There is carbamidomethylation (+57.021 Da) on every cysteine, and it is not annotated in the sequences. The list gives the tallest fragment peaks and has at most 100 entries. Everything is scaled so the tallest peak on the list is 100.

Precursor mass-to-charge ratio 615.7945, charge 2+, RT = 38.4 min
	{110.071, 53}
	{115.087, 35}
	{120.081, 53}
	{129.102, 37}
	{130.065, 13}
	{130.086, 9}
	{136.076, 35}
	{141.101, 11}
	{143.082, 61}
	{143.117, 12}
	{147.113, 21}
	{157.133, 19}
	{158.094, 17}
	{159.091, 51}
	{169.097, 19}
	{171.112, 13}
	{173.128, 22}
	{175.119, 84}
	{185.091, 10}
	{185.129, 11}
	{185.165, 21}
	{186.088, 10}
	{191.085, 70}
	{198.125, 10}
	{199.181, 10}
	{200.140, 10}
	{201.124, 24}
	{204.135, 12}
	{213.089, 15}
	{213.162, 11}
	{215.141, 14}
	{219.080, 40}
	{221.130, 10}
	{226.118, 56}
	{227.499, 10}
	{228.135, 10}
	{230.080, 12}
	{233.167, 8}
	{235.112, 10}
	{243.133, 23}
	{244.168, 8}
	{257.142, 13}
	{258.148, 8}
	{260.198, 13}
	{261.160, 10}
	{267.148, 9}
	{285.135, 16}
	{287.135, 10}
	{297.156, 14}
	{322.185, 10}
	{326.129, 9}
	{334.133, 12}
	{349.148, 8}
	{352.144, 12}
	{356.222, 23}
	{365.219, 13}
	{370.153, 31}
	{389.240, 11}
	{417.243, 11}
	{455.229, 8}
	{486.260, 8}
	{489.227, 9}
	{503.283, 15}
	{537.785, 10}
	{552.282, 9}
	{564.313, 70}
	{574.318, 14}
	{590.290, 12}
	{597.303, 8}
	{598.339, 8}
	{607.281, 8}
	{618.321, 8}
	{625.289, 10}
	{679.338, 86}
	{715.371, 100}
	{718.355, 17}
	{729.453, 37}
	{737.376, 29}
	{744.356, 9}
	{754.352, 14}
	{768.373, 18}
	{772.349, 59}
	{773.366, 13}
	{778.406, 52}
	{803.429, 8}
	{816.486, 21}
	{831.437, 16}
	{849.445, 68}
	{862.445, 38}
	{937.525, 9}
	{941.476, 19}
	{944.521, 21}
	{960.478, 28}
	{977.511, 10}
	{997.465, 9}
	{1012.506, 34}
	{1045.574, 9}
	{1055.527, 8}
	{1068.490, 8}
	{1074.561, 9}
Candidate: SMAGFYANLEK 99%
PTMs: none | Precursor error: -0.5 ppm | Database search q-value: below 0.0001 | Source protein: StAR-related lipid transfer protein 5 (STARD5, A1A4M6) | Residues: 196-206 | Taxon: Bos taurus | Observed mass: 1229.574 Da | Order not shown by the fragments: S1-M2, G4-F5, L9-E10
Peak assignments: 147.113: y(1), 389.240: y(3), 503.283: y(4), 574.318: y(5), 737.376: y(6), 941.476: y(8), 1012.506: y(9), 219.080: b(2), 129.102: y(1)-H2O, 130.086: y(1)-NH3, 258.148: y(2)-H2O, 486.260: y(4)-NH3, 191.085: a(2), 607.281: parent-NH3++, 120.081: imm. F, 136.076: imm. Y
Likely co-fragmented peptide: KYYSTEPQAVDFLER (3+, m/z 615.97): 175.119: y(1), 417.243: y(3), 455.229: b(3), 564.313: y(4), 679.338: y(5), 772.349: b(6), 778.406: y(6), 849.445: y(7), 977.511: y(8), 997.465: b(8), 1074.561: y(9)

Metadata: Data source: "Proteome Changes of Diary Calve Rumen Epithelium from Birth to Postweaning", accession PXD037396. This one is from Bos taurus. The sample: strain: Holstein; material: rumen epithelium. The proteins were cleaved with trypsin. These are HCD spectra acquired on Q Exactive HF.